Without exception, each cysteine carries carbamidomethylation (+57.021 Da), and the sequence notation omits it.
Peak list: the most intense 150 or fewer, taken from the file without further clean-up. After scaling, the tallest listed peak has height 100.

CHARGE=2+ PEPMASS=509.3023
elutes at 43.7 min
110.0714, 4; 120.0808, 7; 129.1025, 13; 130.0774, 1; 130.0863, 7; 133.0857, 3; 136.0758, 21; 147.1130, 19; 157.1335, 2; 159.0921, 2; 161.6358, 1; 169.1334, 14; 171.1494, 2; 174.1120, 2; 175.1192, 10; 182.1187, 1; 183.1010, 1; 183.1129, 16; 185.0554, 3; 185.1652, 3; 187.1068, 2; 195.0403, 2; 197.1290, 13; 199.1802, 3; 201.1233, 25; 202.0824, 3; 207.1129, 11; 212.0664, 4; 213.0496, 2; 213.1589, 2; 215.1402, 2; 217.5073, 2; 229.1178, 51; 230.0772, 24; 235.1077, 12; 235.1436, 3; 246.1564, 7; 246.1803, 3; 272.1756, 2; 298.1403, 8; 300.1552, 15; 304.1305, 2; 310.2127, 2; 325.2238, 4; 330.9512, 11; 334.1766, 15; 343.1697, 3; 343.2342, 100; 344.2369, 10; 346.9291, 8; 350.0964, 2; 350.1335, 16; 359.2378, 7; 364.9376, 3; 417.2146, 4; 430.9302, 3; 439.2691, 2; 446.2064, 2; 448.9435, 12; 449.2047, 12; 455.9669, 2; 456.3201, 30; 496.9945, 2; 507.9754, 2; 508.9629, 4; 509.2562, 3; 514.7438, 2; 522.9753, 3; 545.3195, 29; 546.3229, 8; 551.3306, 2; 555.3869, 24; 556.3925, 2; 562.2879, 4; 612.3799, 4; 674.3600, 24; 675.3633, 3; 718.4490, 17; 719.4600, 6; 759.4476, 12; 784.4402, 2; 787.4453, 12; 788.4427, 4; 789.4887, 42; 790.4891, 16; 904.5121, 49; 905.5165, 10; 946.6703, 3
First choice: IDAYVLPVK
Match confidence: 99%
Modified residues: none; Elemental formula: C49H80N10O13; Backbone bonds with an ion: 8 of 8; Source protein: Transmembrane protein 266 (TMEM266, Q2M3C6); Protein positions: 208-216; Taxon: Homo sapiens; Observed mass: 1016.590 Da; Order not fixed by the main ion series: none
Peaks accounted for: 343.2342 y3 | 229.1178 b2 | 904.5121 y8 | 789.4887 y7 | 456.3201 y4 | 201.1233 a2 | 555.3869 y5 | 136.0758 immonium Y | 147.1130 y1 | 718.4490 y6 | 790.4891 y7 iso1 | 350.1335 int(DAY) | 334.1766 int(AYV) | 300.1552 b3 | 169.1334 int(PV-CO) | 197.1290 int(PV) | 129.1025 y1-H2O | 449.2047 int(DAYV) | 235.1077 int(AY) | 207.1129 int(AY-CO) | 905.5165 y8 iso1 | 344.2369 y3 iso1 | 130.0863 y1-NH3 | 562.2879 b5 | 325.2238 y3-H2O | 185.1652 int(VL-CO) | 246.1803 y2 | 310.2127 int(VLP) | 556.3925 y5 iso1 | 213.1589 int(VL)

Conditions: Sample organism: Homo sapiens. MS2 fragmentation method: HCD.